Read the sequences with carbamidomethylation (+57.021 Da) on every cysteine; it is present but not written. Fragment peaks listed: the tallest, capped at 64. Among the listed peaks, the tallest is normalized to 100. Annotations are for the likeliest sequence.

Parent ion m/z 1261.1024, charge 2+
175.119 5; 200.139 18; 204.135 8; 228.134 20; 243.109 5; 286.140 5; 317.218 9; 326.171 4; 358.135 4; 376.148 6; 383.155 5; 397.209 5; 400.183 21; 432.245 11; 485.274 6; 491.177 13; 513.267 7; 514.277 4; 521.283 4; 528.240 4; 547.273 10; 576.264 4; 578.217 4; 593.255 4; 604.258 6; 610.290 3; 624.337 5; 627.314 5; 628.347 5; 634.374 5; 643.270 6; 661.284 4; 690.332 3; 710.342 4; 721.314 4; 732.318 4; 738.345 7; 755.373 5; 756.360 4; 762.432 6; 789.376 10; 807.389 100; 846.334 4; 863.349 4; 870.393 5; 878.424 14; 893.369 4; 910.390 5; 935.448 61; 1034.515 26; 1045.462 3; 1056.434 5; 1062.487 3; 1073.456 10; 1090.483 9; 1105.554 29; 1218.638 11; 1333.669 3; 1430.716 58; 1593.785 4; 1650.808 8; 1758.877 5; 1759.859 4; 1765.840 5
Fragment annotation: y2 = 204.14 | y3 = 317.22 | y4 = 432.25 | y5 = 547.27 | y6 = 710.34 | y7 = 807.39 | y8 = 878.42 | y9 = 935.45 | y10 = 1034.52 | y11 = 1105.55 | y12 = 1218.64 | y13 = 1333.67 | y14 = 1430.72 | y15 = 1593.79 | y16 = 1650.81 | y17 = 1765.84 | b2 = 228.13 | b4 = 400.18 | b5 = 513.27 | b6 = 627.31 | b7 = 755.37 | b8 = 870.39 | b10 = 1090.48 | y7-H2O = 789.38 | b4-NH3 = 383.16 | b6-NH3 = 610.29 | b7-NH3 = 738.35 | b9-NH3 = 910.39 | b10-NH3 = 1073.46 | a2 = 200.14 | a5 = 485.27 | a10 = 1062.49 | int. NQ = 243.11 | int. IGD = 286.14 | int. PDI = 326.17 | int. NQD = 358.14 | int. YPD = 376.15 | int. PDIA = 397.21 | int. PYDD = 491.18 | int. PYDDL = 604.26 | int. PYDDLG = 661.28
Plausible peptides: {"NIGDINQDGYPDIAVGAPYDDLGK with an M+1 precursor": "highly likely, 90%"}
Modifications: none
Monoisotopic mass: 2519.1816 Da
Matched intensity: 85%
Source protein: Integrin alpha-6 (ITGA6, P23229)
Species: Homo sapiens
Order not shown by the fragments: N1-I2, G3-D4, G23-K24

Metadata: Species sampled: Homo sapiens. Experimental condition: material: cell line; strain: OVCAR5. Peptides were generated by digestion with trypsin. The data were collected using HCD fragmentation.